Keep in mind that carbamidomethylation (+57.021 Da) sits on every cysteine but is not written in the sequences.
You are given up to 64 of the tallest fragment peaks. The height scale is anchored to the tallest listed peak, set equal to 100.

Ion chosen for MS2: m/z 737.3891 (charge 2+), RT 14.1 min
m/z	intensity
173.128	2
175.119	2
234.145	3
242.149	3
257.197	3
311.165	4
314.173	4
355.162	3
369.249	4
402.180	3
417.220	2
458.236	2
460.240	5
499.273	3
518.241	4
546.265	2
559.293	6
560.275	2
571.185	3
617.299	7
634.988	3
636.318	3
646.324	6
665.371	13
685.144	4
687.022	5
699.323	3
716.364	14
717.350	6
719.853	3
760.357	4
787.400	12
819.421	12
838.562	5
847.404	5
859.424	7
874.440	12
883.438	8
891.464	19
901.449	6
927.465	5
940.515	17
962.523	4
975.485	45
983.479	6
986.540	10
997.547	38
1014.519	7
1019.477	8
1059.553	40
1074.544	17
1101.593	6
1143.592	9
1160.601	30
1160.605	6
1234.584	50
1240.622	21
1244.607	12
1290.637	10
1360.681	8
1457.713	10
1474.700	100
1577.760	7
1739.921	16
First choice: LAEYGPNRLPESK (high, 99%)
PTMs: none; Elemental formula: C65H104N18O21; Mass error: +0.9 ppm; Intensity explained: 21%; Bond coverage: 7 of 12; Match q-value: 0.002; Protein: Plasma membrane ATPase (PMA2, Q93Z22); Organism: Chlamydomonas reinhardtii; Measured neutral mass: 1472.764 Da; Order taken from the database: A2-E3, P6-R8, P10-E11, S12-K13
Matched peaks: 234.15 y2; 314.17 b3; 460.24 y4; 499.27 y9 2+; 636.32 y11-H2O 2+; 883.44 b8-H2O; 901.45 b8; 940.52 y8; 986.54 a9; 997.55 y9; 1014.52 b9; 1143.59 y10-NH3; 1160.61 y10; 1240.62 b11; 1360.68 y12
Likely also present: LQCVTSAVAENQR/2 at m/z 738.37, with 175.12 y1; 242.15 b2; 402.18 b3; 417.22 y3; 617.30 y5; 716.36 y6; 787.40 y7; 874.44 y8; 975.49 y9; 1074.54 y10; 1234.58 y11

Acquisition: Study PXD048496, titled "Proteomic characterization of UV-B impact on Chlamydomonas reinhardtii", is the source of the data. The sample derives from Chlamydomonas reinhardtii. Sample details: material: cells, membrane-enriched pellet; treatment: UV-B; time: 16 h; medium: High Salt Medium. The peptides result from digestion with trypsin. Source instrument: Q Exactive HF.